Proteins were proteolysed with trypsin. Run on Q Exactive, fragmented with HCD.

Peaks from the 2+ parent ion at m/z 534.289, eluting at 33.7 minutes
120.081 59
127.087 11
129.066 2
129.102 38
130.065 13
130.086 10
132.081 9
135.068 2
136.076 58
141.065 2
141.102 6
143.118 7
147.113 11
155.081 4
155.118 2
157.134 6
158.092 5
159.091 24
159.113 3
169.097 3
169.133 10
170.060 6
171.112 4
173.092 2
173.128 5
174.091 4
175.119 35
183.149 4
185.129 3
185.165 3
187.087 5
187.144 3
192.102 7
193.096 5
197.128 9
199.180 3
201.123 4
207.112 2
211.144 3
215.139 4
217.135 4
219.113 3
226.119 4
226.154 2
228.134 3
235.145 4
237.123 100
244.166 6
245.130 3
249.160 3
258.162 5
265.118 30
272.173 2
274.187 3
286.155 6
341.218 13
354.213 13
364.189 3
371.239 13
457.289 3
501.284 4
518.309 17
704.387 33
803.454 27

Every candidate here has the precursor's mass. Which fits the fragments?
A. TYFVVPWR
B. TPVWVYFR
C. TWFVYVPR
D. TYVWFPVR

D; TYVWFPVR. Ion matches (b and y): 3 for A, 1 for B, 3 for C and 8 for D.

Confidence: 99%
Annotation:
* 175.12 = y1
* 274.19 = y2
* 371.24 = y3
* 518.31 = y4
* 704.39 = y5
* 803.45 = y6
* 265.12 = b2
* 364.19 = b3
* 158.09 = y1-NH3
* 354.21 = y3-NH3
* 501.28 = y4-NH3
* 237.12 = a2
* 169.13 = internal-PV-CO
* 197.13 = internal-PV
* 217.14 = internal-FP-CO
* 245.13 = internal-FP
* 286.16 = internal-VW
* 120.08 = F immonium
* 136.08 = Y immonium
* 159.09 = W immonium